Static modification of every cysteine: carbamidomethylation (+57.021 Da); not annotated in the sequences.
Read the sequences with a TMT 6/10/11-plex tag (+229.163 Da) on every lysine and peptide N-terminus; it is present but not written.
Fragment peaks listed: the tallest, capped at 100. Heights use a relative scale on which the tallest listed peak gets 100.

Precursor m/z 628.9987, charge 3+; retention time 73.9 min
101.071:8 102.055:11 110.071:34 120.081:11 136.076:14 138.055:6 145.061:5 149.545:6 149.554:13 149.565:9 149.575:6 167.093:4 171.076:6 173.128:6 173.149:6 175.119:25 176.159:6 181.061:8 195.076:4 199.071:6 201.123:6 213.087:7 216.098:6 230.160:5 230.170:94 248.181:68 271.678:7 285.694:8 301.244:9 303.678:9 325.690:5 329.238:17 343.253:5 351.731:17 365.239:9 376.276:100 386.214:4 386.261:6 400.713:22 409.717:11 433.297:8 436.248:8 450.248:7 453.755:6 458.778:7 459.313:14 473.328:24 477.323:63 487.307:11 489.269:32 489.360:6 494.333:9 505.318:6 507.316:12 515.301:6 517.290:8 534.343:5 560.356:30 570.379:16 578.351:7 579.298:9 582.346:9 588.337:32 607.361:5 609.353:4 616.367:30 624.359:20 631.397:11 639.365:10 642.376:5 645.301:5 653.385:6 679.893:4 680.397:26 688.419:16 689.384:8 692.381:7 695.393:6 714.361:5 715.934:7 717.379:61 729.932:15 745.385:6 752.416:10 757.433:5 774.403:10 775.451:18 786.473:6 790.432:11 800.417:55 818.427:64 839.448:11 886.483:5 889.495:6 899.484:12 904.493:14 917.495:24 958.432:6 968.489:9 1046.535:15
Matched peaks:
mz,ion
376.276,y1
230.170,whole tag
818.427,b5
477.323,y2
717.379,b4
800.417,b5-H2O
489.269,b2
588.337,b3
560.356,y3-CH4SO
917.495,b6
624.359,y3
775.451,y6-CH4SO
329.238,b1
688.419,y5-CH4SO
1046.535,b7
904.493,y7-CH4SO
459.313,y2-H2O
899.484,b6-H2O
102.055,Imm-E
631.397,y4-CH4SO
790.432,a5
839.448,y6
752.416,y5
968.489,y7
303.678,y3-H2O++
301.244,a1
689.384,a4
695.393,y4
889.495,a6
216.098,SGA internal
230.160,y2-H2O++
Best hit: VCVETVESGAM(+15.99)TK
Chance of being right: 0.99
Chemical formula: C73[13C]8H139N17[15N]2O27S2
Calculated monoisotopic mass: 1883.9738 Da
Backbone bonds with an ion: 12 of 12
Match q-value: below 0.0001
Observed mass: 1883.974 Da
Order not fixed by the main ion series: none

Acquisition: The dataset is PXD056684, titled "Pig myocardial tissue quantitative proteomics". Organism: Sus scrofa domesticus. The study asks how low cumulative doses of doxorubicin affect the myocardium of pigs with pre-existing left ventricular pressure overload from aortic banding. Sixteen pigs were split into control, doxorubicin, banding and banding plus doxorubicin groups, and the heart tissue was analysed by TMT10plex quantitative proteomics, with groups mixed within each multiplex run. The sample: strain: Large White; material: myocardial tissue. The proteins had been digested by trypsin. Note that the data were acquired on Orbitrap Fusion with HCD fragmentation.